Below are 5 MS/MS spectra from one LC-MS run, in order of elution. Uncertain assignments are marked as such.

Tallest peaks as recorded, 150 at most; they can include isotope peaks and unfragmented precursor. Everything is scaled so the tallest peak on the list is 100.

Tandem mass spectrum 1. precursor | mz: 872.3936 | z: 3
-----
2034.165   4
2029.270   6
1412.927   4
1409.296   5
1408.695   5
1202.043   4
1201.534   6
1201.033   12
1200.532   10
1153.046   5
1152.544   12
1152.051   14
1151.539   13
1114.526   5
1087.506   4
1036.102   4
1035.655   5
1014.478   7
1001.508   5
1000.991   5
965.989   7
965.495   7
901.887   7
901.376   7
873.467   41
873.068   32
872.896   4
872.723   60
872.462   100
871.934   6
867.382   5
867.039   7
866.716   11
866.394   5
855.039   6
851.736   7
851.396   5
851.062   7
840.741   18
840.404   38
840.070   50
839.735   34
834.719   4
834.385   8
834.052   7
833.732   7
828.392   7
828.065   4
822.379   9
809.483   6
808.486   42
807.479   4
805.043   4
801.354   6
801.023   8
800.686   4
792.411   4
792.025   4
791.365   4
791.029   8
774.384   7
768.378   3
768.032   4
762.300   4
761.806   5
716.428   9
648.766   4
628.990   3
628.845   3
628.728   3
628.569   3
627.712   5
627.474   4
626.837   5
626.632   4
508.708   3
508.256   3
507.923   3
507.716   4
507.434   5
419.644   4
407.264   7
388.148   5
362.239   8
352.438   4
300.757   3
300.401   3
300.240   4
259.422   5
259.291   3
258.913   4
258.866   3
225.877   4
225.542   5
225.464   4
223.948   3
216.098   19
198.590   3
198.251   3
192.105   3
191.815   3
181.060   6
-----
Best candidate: SQGDEAGGHGEDRPEPLS(ph)PKESKK, 85%; else something else, 15%
Formula: C104H168N33O44P
Interpreted peaks:
362.24,y3
716.43,y6
1014.48,y18(2+)
1114.53,y20(2+)
1200.53,y22(2+)
216.10,b2
388.15,b4
648.77,b13(2+)
761.81,b15(2+)
965.50,y18-H3PO4(2+)
1000.99,y19-H3PO4(2+)
1151.54,y22-H3PO4(2+)
901.38,b18-H3PO4(2+)
839.74,precursor-H3PO4(3+)
866.39,precursor-H2O(3+)
866.72,precursor-NH3(3+)
840.07,precursor-H3PO4(3+) 13C
840.40,precursor-H3PO4(3+) 13C2
840.74,precursor-H3PO4(3+) 13C3
965.99,y18-H3PO4(2+) 13C
1201.03,y22(2+) 13C
1201.53,y22(2+) 13C2
1202.04,y22(2+) 13C3

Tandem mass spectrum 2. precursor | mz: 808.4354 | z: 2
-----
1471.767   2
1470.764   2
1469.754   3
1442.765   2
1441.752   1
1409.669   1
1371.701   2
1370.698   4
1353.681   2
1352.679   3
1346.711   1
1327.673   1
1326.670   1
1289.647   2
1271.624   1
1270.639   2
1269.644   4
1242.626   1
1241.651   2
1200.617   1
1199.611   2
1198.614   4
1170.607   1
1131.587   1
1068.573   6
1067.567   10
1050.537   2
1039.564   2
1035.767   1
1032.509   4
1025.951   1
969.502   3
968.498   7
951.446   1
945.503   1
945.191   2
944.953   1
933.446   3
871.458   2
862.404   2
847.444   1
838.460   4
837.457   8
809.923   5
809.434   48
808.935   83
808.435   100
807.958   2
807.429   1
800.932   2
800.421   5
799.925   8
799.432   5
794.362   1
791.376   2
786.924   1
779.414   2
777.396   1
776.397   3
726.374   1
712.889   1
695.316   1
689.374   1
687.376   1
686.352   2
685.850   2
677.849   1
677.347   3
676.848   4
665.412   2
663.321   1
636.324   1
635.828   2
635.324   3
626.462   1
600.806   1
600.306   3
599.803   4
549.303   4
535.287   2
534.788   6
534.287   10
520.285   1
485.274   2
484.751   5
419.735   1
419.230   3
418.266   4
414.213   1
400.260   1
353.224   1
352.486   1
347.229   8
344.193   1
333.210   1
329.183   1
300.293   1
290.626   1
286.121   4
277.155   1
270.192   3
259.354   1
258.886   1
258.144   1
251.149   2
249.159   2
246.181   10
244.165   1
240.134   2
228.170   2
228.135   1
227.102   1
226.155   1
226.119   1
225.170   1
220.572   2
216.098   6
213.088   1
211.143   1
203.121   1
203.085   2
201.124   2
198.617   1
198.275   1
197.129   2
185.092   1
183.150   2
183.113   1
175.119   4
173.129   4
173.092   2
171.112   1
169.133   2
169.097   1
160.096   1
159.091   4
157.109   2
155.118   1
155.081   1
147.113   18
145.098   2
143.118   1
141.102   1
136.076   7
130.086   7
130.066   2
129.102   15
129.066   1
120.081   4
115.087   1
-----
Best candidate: RLPAAGVGDMVMATVK, 99%
Formula: C69H122N20O20S2
Interpreted peaks:
147.11,y1
246.18,y2
347.23,y3
418.27,y4
549.30,y5
779.41,y7
1050.54,y10
270.19,b2
665.41,b7
837.46,b9
419.23,b9(2+)
968.50,b10
484.75,b10(2+)
1067.57,b11
534.29,b11(2+)
1198.61,b12
599.80,b12(2+)
1269.64,b13
635.32,b13(2+)
1370.70,b14
685.85,b14(2+)
1469.75,b15
129.10,y1-H2O
130.09,y1-NH3
228.17,y2-H2O
400.26,y4-H2O
933.45,y9-H2O
1032.51,y10-H2O
1441.75,y15-H2O
1352.68,b14-H2O
676.85,b14-H2O(2+)
726.37,b15-H2O(2+)
1039.56,a11
1170.61,a12
1241.65,a13
799.43,precursor-H2O(2+)
799.93,precursor-NH3(2+)
808.44,precursor(2+)
129.07,AG internal
141.10,PA-CO internal
145.10,AT-CO internal
155.08,AT-H2O internal
169.10,PA internal
173.09,AT internal
173.13,TV-CO internal
183.11,TV-H2O internal
183.15,LP-CO internal
201.12,TV internal
203.09,MA internal
211.14,LP internal
228.14,AGV internal
240.13,PAA internal
419.74,b9(2+) 13C
534.79,b11(2+) 13C
535.29,b11(2+) 13C2
600.31,b12(2+) 13C
600.81,b12(2+) 13C2
635.83,b13(2+) 13C
636.32,b13(2+) 13C2
677.35,b14-H2O(2+) 13C
677.85,b14-H2O(2+) 13C2
686.35,b14(2+) 13C
800.42,precursor-NH3(2+) 13C
808.94,precursor(2+) 13C
809.43,precursor(2+) 13C2
838.46,b9 13C
969.50,b10 13C
1068.57,b11 13C
1199.61,b12 13C
1200.62,b12 13C2
1270.64,b13 13C
1353.68,b14-H2O 13C
1371.70,b14 13C
1442.77,y15-H2O 13C
1470.76,b15 13C
1471.77,b15 13C2

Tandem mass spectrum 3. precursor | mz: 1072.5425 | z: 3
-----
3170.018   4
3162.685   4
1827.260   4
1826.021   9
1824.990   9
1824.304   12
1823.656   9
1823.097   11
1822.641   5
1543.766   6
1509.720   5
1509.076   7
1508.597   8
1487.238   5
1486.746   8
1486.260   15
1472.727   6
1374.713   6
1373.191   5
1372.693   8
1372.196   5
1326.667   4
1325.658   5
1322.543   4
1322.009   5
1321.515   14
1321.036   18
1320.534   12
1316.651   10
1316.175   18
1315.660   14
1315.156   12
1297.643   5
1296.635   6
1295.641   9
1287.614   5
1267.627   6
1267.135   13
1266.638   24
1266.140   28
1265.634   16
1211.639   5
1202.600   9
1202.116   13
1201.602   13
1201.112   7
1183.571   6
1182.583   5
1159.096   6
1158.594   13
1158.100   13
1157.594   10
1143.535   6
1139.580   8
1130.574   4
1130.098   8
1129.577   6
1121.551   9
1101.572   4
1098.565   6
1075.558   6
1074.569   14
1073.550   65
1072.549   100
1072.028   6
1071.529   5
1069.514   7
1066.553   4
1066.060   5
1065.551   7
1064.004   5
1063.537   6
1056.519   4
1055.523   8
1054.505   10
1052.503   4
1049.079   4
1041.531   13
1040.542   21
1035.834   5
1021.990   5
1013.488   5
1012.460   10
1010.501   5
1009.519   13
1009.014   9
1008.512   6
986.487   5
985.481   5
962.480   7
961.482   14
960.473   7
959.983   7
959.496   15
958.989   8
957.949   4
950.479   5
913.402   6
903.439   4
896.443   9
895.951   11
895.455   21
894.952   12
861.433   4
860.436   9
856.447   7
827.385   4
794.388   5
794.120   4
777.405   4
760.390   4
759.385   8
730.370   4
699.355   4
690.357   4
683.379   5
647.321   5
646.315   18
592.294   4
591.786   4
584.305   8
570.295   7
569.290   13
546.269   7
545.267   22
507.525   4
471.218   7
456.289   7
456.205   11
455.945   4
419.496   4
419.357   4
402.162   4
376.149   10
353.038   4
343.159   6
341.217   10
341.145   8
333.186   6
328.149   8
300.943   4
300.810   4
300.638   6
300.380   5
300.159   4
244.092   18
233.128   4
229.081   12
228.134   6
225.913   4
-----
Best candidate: TRSNPENNVGLITLANDCEVLTTLTPDTGR as its M+1 isotope, 90%
Formula: C133H224N40O50S
Interpreted peaks:
333.19,y3
545.27,y5
646.32,y6
759.39,y7
860.44,y8
961.48,y9
1074.57,y10
960.47,y18(2+)
1265.63,y24(2+)
986.49,y28(3+)
343.16,b6(2+)
913.40,b8
1069.51,b10
1182.58,b11
591.79,b11(2+)
1295.64,b12
1008.51,y19-NH3(2+)
690.36,b13-NH3(2+)
1012.46,b19-H2O(2+)
546.27,y5 13C
647.32,y6 13C
760.39,y7 13C
861.43,y8 13C
962.48,y9 13C
1009.01,y19-NH3(2+) 13C
1009.52,y19-NH3(2+) 13C2
1266.14,y24(2+) 13C
1266.64,y24(2+) 13C2
1267.14,y24(2+) 13C3
1296.64,b12 13C
1297.64,b12 13C2

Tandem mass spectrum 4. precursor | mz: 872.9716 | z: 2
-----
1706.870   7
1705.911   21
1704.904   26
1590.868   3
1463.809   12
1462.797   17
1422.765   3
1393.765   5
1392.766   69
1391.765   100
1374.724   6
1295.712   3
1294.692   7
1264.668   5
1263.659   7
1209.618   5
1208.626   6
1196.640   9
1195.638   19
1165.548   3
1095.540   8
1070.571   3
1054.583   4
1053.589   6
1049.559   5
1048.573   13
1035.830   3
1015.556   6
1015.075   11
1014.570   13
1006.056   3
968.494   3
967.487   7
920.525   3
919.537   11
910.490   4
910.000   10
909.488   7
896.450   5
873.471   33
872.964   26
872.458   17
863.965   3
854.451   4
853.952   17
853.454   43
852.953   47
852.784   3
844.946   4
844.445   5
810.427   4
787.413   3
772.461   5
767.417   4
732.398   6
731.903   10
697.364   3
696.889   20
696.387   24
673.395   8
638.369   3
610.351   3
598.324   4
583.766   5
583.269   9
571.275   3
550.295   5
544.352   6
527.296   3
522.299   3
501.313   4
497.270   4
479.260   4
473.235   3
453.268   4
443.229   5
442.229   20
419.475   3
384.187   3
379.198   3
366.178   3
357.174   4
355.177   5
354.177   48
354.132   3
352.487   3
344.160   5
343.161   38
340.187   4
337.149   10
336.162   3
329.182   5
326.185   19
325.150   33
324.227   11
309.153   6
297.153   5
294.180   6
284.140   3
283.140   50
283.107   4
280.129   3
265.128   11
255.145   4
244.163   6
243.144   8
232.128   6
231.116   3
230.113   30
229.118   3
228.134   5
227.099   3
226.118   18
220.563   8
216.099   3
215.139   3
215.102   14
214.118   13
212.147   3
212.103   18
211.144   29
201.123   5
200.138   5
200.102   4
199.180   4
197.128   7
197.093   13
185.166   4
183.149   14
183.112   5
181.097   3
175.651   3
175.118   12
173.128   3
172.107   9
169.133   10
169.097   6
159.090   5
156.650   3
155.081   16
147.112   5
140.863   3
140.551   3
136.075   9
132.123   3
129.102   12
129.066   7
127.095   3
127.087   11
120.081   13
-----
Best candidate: GPQAPVFEFVEQLRK, 99%
Formula: C81H125N21O22
Interpreted peaks:
147.11,y1
544.35,y4
673.40,y5
772.46,y6
919.54,y7
1048.57,y8
1195.64,y9
598.32,y9(2+)
1294.69,y10
1391.77,y11
696.39,y11(2+)
1462.80,y12
731.90,y12(2+)
1590.87,y13
844.45,y14(2+)
155.08,b2
283.14,b3
354.18,b4
550.30,b6
697.36,b7
129.10,y1-H2O
1374.72,y11-NH3
787.41,y13-NH3(2+)
265.13,b3-H2O
336.16,b4-H2O
337.15,b4-NH3
127.09,a2
255.15,a3
522.30,a6
863.97,precursor-H2O(2+)
872.96,precursor(2+)
297.15,PQA internal
357.17,VEQ internal
473.24,PVFE internal
120.08,F immonium
284.14,b3 13C
355.18,b4 13C
696.89,y11(2+) 13C
732.40,y12(2+) 13C
844.95,y14(2+) 13C
873.47,precursor(2+) 13C
1196.64,y9 13C
1392.77,y11 13C
1393.77,y11 13C2
1463.81,y12 13C

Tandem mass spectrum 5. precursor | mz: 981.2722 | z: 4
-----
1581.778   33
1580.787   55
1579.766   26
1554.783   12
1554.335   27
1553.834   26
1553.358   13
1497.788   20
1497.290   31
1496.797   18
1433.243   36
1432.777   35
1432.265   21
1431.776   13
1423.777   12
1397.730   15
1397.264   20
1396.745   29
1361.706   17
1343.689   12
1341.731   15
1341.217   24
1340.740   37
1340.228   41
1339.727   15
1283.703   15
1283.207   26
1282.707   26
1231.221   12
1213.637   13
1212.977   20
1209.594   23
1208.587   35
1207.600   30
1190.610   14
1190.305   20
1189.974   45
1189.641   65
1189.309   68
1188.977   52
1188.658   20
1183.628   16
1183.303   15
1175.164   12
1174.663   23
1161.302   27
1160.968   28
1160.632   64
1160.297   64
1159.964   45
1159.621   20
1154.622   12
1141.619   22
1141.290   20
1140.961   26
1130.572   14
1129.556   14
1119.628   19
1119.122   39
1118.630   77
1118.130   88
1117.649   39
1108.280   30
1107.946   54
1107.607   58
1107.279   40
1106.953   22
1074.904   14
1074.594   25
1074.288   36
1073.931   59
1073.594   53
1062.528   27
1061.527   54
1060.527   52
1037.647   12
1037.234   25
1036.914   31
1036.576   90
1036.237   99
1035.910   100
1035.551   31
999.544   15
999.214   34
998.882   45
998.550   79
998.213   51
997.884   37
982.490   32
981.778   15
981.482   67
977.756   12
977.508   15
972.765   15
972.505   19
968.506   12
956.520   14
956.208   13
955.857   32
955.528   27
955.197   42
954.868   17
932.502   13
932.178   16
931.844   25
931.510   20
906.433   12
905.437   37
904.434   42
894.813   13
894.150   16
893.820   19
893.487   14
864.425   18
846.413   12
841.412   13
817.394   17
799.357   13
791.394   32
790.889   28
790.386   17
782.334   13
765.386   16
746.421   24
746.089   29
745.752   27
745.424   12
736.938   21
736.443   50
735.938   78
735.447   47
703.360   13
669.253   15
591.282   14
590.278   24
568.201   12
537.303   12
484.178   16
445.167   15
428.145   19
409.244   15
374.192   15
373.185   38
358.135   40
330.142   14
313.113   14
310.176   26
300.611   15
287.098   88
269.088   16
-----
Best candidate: DGNASGTTLLEALDCILPPTRPTDKPLRLPLQ(deam)DVYK, 75%; else something else, 25%
Interpreted peaks:
310.18,y2
409.24,y3
735.94,y12(2+)
1118.13,y19(2+)
745.75,y19(3+)
1174.66,y20(2+)
1231.22,y21(2+)
1282.71,y22(2+)
1340.23,y23(2+)
1396.75,y24(2+)
931.51,y24(3+)
955.20,y25(3+)
1496.80,y26(2+)
1553.36,y27(2+)
1035.91,y27(3+)
1073.59,y28(3+)
1140.96,y30(3+)
1188.98,y32(3+)
287.10,b3
358.14,b4
445.17,b5
846.41,y7-NH3
1423.78,y25-NH3(2+)
269.09,b3-H2O
428.15,b5-NH3
484.18,b6-H2O
799.36,b9-H2O
1061.53,b21-NH3(2+)
330.14,a4
736.44,y12(2+) 13C
736.94,y12(2+) 13C2
746.09,y19(3+) 13C
746.42,y19(3+) 13C2
931.84,y24(3+) 13C
932.18,y24(3+) 13C2
955.53,y25(3+) 13C
955.86,y25(3+) 13C2
1036.24,y27(3+) 13C
1036.58,y27(3+) 13C2
1036.91,y27(3+) 13C3
1073.93,y28(3+) 13C
1118.63,y19(2+) 13C
1119.12,y19(2+) 13C2
1119.63,y19(2+) 13C3
1141.29,y30(3+) 13C
1141.62,y30(3+) 13C2
1175.16,y20(2+) 13C
1189.31,y32(3+) 13C
1189.64,y32(3+) 13C2
1189.97,y32(3+) 13C3
1283.21,y22(2+) 13C
1283.70,y22(2+) 13C2
1340.74,y23(2+) 13C
1497.29,y26(2+) 13C
1497.79,y26(2+) 13C2

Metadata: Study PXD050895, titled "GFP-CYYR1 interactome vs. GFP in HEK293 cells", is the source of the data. The origin of the sample is Homo sapiens. The study asks which proteins interact with the previously uncharacterised protein CYYR1. HEK293 cells were transfected with GFP-CYYR1 or GFP alone, and lysates were purified on GFP-Trap resin and compared by label-free quantitative proteomics, with five biological replicates per condition. Sample details: strain: HEK293; material: cell lysate; extract: GFP-Trap affinity pull-down. Digestion: trypsin. Fragmentation by HCD; spectra measured on Q Exactive HF-X.